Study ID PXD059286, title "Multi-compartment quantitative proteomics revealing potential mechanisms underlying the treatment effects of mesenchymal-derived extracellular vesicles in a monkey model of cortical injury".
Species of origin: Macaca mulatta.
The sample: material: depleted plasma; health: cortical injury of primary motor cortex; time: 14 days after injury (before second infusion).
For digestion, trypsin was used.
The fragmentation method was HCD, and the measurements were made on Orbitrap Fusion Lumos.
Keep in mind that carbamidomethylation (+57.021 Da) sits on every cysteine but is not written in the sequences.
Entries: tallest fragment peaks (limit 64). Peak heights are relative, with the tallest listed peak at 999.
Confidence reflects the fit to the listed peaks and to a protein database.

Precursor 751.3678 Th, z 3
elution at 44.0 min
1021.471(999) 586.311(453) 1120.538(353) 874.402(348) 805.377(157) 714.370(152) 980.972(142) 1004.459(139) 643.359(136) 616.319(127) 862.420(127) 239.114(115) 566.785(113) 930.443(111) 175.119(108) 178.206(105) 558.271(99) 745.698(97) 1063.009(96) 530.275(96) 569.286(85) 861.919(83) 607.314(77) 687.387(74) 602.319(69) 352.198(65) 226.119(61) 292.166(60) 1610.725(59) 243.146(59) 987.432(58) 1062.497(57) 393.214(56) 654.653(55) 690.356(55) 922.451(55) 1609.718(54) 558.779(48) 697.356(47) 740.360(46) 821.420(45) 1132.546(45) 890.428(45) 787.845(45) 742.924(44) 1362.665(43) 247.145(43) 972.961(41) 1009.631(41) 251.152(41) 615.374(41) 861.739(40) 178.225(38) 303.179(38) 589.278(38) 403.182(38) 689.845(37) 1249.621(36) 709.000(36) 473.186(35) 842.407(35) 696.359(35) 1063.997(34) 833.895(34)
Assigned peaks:
* 175.119 = y1 +R
* 303.179 = y2 +Q
* 586.311 = y4 +PW
* 714.370 = y5 +Q
* 874.402 = y6 +C
* 1021.471 = y7 +F
* 1120.538 = y8 +V
* 1362.665 = y10 +NK
* 1609.718 = y12 +SC
* 805.377 = y12²⁺
* 861.919 = y13²⁺ +L
* 930.443 = y14²⁺ +H
* 980.972 = y15²⁺ +T
* 1062.497 = y16²⁺ +Y
* 292.166 = b2 +KY
* 393.214 = b3 +T
* 530.275 = b4 +H
* 643.359 = b5 +L
* 890.428 = b7 +SC
* 1004.459 = b8 +N
* 1132.546 = b9 +K
* 566.785 = b9²⁺
* 616.319 = b10²⁺ +V
* 689.845 = b11²⁺ +F
* 833.895 = b13²⁺ +CQ
* 569.286 = y4-NH3
* 987.432 = b8-NH3
* 558.271 = b9-NH3²⁺
* 607.314 = b10-H2O²⁺
* 862.420 = a7
* 745.698 = precursor-NH3³⁺
* 226.119 = internal-QP
* 239.114 = internal-TH
* 243.146 = internal-NK
* 247.145 = internal-VF
* 251.152 = internal-HL
* 352.198 = internal-THL
* 1610.725 = y12 iso1
Proposed peptide: KYTHLSCNKVFCQPWQR - 99%
Chemical formula: C100H150N30O26S2 | Precursor error: +1.6 ppm | Bonds covered: 14 of 16 | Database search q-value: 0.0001 | Precursor neutral mass: 2251.082 Da | Order not shown by the fragments: S6-C7, P14-W15